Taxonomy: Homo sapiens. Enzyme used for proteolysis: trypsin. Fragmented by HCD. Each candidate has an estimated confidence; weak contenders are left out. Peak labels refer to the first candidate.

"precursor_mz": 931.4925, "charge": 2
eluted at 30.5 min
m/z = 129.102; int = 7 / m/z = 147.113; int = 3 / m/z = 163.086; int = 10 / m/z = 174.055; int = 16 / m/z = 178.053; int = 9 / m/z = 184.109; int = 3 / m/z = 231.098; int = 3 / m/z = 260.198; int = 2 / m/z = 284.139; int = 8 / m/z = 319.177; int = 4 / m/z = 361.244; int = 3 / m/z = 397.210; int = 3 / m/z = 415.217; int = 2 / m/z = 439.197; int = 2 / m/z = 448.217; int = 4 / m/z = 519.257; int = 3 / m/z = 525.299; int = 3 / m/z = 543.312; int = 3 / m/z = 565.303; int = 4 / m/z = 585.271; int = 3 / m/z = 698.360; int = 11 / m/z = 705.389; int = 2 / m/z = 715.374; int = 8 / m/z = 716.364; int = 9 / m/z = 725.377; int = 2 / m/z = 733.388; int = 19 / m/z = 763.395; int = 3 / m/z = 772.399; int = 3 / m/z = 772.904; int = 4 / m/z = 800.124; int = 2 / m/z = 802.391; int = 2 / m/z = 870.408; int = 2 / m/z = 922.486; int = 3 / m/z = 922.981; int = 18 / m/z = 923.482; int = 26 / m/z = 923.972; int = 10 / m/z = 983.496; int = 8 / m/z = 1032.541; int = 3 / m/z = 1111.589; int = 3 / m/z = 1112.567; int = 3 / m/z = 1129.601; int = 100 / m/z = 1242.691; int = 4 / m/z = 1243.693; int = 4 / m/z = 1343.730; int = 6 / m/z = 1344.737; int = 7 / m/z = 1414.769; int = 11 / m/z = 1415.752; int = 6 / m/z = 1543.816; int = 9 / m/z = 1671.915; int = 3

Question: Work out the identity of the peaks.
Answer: 147.113 -> y1 +K; 260.198 -> y2 +I; 361.244 -> y3 +T; 725.377 -> y6 +NSY; 1032.541 -> y9 +GHL; 1129.601 -> y10 +P; 565.303 -> y10(2+); 1242.691 -> y11 +I; 1343.730 -> y12 +T; 1414.769 -> y13 +A; 1543.816 -> y14 +E; 772.399 -> y14(2+); 1671.915 -> y15 +K; 319.177 -> b2 +W[Trp->Kynurenin]K; 448.217 -> b3 +E; 519.257 -> b4 +A; 733.388 -> b6 +TI; 129.102 -> y1-H2O; 1111.589 -> y10-H2O; 1112.567 -> y10-NH3; 763.395 -> y14-H2O(2+); 715.374 -> b6-H2O; 716.364 -> b6-NH3; 163.086 -> a1; 705.389 -> a6; 922.486 -> precursor-H2O(2+); 922.981 -> precursor-NH3(2+); 415.217 -> int. EATI; 772.904 -> y14(2+) M+1; 923.482 -> precursor-NH3(2+) M+1; 1243.693 -> y11 M+1; 1344.737 -> y12 M+1

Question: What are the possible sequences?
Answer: W[Trp->Kynurenin]KEATIPGHLNSYTIK (90%)

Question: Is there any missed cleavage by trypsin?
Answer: n = 1; after K2.